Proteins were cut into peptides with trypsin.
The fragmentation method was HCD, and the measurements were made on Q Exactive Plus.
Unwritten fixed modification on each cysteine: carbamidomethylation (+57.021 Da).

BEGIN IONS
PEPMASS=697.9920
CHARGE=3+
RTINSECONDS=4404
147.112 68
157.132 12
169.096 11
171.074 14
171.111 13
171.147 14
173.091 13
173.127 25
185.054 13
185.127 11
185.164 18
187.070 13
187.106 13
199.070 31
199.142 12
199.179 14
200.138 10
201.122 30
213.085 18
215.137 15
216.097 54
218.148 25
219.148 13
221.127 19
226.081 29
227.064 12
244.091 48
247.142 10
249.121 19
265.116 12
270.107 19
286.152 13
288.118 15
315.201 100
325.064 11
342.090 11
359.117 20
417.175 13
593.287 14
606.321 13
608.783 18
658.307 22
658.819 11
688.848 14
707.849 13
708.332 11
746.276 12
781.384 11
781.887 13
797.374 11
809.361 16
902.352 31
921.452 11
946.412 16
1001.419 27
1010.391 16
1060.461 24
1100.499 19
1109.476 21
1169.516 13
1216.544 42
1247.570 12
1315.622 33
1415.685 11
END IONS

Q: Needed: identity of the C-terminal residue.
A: K (lysine).

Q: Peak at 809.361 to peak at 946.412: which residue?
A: Spacing 137.051 -> histidine (H), residue mass 137.059.

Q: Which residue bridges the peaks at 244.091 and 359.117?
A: The match is aspartate (D): gap 115.026, residue mass 115.027.

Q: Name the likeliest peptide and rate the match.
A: NEDATFVVGVNHTDYDPAK (99%)

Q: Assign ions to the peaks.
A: y1 (147.112) | internal PA (169.096) | internal VV-CO (171.147) | internal AT (173.091) | internal DA (187.070) | internal VV (199.142) | y2-H2O (200.138) | y2-NH3 (201.122) | internal DP (213.085) | a2 (216.097) | y2 (218.148) | internal FV-CO (219.148) | internal TF-CO (221.127) | b2-H2O (226.081) | b2-NH3 (227.064) | b2 (244.091) | internal FV (247.142) | internal TF (249.121) | internal DAT-H2O (270.107) | internal DAT (288.118) | y3 (315.201) | b3-NH3 (342.090) | b3 (359.117) | y5 (593.287) | y11^2 (608.783) | y12^2 (658.307) | y13^2 (707.849) | y14^2 (781.384) | y14^2 13C (781.887) | y7 (809.361) | y8 (946.412) | y9 (1060.461) | y11 (1216.544) | y12 (1315.622)

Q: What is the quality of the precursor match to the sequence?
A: m/z calculated: 697.9921. Resulting error: -0.2 ppm.

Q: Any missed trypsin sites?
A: No.

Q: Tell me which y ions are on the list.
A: y1, y2, y3, y5, y7, y8, y9, y11, y12, y13 and y14.